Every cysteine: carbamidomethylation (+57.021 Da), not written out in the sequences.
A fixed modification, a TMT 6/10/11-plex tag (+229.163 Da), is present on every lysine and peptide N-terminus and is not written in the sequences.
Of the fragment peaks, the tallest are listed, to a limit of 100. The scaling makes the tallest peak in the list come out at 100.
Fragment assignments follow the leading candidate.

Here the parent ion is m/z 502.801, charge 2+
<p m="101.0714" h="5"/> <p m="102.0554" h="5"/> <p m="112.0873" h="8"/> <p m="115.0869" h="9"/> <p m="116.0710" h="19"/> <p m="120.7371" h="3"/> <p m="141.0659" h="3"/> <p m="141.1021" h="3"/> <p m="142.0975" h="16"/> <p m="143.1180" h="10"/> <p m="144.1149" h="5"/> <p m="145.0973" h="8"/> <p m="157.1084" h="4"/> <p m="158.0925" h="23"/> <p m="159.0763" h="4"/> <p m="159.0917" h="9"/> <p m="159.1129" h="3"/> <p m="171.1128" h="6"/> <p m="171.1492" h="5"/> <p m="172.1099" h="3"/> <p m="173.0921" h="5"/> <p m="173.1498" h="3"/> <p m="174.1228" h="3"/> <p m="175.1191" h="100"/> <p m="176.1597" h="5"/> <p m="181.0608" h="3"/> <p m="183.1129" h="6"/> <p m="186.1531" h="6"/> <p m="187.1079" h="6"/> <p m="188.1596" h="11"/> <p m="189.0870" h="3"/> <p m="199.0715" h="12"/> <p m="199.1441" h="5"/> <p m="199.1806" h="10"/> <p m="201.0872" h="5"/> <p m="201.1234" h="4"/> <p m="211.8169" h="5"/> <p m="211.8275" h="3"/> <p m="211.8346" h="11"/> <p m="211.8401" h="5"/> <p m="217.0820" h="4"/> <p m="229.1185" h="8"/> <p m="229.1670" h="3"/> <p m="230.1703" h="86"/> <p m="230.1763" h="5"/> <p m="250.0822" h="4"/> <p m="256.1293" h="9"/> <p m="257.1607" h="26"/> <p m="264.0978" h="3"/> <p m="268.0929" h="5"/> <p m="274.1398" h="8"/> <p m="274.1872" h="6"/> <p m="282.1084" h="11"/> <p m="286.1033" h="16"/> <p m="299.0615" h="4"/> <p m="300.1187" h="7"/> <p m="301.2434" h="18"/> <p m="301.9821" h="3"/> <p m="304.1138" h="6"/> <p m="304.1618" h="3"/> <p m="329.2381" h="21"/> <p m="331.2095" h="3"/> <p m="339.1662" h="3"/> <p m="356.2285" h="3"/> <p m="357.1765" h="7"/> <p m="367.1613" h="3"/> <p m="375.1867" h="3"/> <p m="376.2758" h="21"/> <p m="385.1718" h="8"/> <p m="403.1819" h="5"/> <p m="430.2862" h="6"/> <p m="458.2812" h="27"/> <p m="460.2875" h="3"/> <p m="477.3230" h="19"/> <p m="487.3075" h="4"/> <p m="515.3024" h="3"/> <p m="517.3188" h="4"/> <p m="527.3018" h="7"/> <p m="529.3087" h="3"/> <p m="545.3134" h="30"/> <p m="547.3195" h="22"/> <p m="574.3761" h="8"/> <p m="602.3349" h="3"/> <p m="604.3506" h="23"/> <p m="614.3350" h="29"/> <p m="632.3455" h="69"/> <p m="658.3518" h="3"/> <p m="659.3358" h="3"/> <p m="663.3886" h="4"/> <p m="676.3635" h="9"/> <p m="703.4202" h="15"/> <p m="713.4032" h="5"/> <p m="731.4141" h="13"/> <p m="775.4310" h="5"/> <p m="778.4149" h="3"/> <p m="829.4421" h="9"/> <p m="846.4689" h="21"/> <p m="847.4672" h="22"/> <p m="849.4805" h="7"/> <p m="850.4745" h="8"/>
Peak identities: 102.0554 Imm-E; 112.0873 Imm-R-NH3; 157.1084 y1-H2O; 158.0925 y1-NH3; 159.1129 int(SV-CO); 171.1492 int(VV-CO); 175.1191 y1; 187.1079 int(SV); 189.0870 int(ES-CO); 199.0715 int(ES-H2O); 199.1441 int(VV); 217.0820 int(ES); 230.1703 tag ion; 256.1293 int(SSV-H2O); 257.1607 y2-NH3; 274.1398 int(SSV); 274.1872 y2; 286.1033 int(ESS-H2O); 301.2434 a1; 304.1138 int(ESS); 329.2381 b1; 356.2285 y3-NH3; 403.1819 int(ESSV); 430.2862 a2; 458.2812 b2; 460.2875 y4; 517.3188 a3; 527.3018 b3-H2O; 529.3087 y5-H2O; 545.3134 b3; 547.3195 y5; 604.3506 a4; 614.3350 b4-H2O; 632.3455 b4; 658.3518 y6-H2O; 659.3358 y6-NH3; 676.3635 y6; 703.4202 a5; 713.4032 b5-H2O; 731.4141 b5
Best match: VESSVVR
Probability correct: 99%
Explained intensity: 61% | Backbone bonds with an ion: 6 of 6 | Source protein: Probable dimethyladenosine transferase (CG11837, Q9VAQ5) | Taxon: Drosophila melanogaster | Order taken from the database: none

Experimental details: The sample was obtained from Drosophila melanogaster. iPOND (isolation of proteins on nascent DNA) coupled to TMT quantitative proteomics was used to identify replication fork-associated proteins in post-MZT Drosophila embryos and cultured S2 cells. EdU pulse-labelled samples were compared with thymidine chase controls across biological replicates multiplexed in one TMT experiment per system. Experimental condition: material: whole embryos; time: 3-5 h after egg laying (post-MZT); extract: iPOND streptavidin pull-down of EdU-labelled nascent chromatin; multiplexed conditions: EdU pulse and thymidine chase replicates. The digesting enzyme was trypsin. Fragmentation method: HCD.